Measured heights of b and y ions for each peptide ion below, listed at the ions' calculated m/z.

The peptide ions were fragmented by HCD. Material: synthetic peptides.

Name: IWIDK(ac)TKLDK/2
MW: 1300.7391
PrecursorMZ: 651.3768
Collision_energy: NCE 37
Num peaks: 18
147.113 18 y(1)
262.140 20 y(2)
300.171 77 b(2)
375.224 14 y(3)
387.740 1 y(6) 2+
413.255 1 b(3)
445.253 3 y(7) 2+
501.795 7 y(8) 2+
503.319 23 y(4)
594.835 14 y(9) 2+
604.366 25 y(5)
698.387 1 b(5)
774.472 35 y(6)
889.499 77 y(7)
927.530 4 b(7)
1002.583 100 y(8)
1155.641 1 b(9)
1188.662 17 y(9)

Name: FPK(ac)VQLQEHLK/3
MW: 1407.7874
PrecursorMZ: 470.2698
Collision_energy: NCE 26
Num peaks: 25
147.113 12 y(1)
199.132 3 y(3) 2+
245.128 5 b(2)
260.197 13 y(2)
321.684 21 b(5) 2+
327.682 4 y(5) 2+
378.226 4 b(6) 2+
384.224 11 y(6) 2+
397.256 18 y(3)
415.234 25 b(3)
448.253 2 y(7) 2+
497.788 5 y(8) 2+
514.302 50 b(4)
526.298 49 y(4)
575.306 17 b(9) 2+
582.840 25 y(9) 2+
631.367 100 y(10) 2+
642.361 63 b(5)
654.357 55 y(5)
755.445 12 b(6)
767.441 31 y(6)
883.504 1 b(7)
895.500 9 y(7)
994.568 8 y(8)
1012.546 4 b(8)

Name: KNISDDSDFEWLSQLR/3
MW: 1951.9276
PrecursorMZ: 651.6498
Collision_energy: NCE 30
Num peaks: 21
175.119 8 y(1)
288.203 9 y(2)
308.692 2 y(5) 2+
356.229 5 b(3)
401.732 3 y(6) 2+
416.262 11 y(3)
443.261 2 b(4)
503.294 100 y(4)
558.288 3 b(5)
616.378 63 y(5)
669.286 5 b(11) 2+
673.315 6 b(6)
725.828 2 b(12) 2+
760.347 2 b(7)
802.457 51 y(6)
875.374 37 b(8)
931.500 14 y(7)
1022.443 17 b(9)
1078.568 2 y(8)
1151.485 40 b(10)
1337.564 9 b(11)

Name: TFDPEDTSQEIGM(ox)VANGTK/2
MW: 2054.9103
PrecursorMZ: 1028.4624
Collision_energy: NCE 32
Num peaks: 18
147.113 16 y(1)
249.123 21 b(2)
305.182 37 y(3)
364.150 37 b(3)
419.225 41 y(4)
490.262 64 y(5)
589.330 26 y(6)
705.273 15 b(6)
793.387 100 y(8)
806.320 20 b(7)
846.891 41 y(16) 2+
906.471 51 y(9)
1035.514 43 y(10)
1163.573 22 y(11)
1250.604 37 y(12)
1351.652 26 y(13)
1466.679 15 y(14)
1692.775 15 y(16)

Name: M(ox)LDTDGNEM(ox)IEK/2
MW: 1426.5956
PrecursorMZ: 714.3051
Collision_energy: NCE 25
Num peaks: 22
147.113 14 y(1)
261.127 79 b(2)
276.155 18 y(2)
376.154 39 b(3)
389.239 11 y(3)
477.201 15 b(4)
526.732 1 y(9) 2+
536.275 10 y(4)
592.228 16 b(5)
640.787 2 y(11) 2+
649.250 2 b(6)
665.317 8 y(5)
763.293 3 b(7)
779.360 7 y(6)
836.382 41 y(7)
892.335 5 b(8)
951.409 37 y(8)
1039.371 4 b(9)
1052.456 54 y(9)
1152.455 4 b(10)
1167.483 100 y(10)
1280.568 10 y(11)

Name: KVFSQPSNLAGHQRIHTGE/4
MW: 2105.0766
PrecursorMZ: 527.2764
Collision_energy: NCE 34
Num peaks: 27
148.060 98 y(1)
205.082 27 y(2)
228.171 19 b(2)
295.668 5 b(5) 2+
306.130 19 y(3)
356.690 5 y(6) 2+
375.239 25 b(3)
387.711 5 b(7) 2+
406.883 7 y(11) 3+
443.188 24 y(4)
444.897 3 y(12) 3+
462.271 27 b(4)
489.249 25 y(8) 2+
506.259 53 y(14) 3+
517.760 54 y(9) 2+
553.279 100 y(10) 2+
590.330 75 b(5)
609.821 47 y(11) 2+
666.842 90 y(12) 2+
710.358 61 y(13) 2+
712.374 19 y(6)
758.884 73 y(14) 2+
840.432 31 y(7)
888.457 15 b(8)
977.491 14 y(8)
1034.513 20 y(9)
1105.550 15 y(10)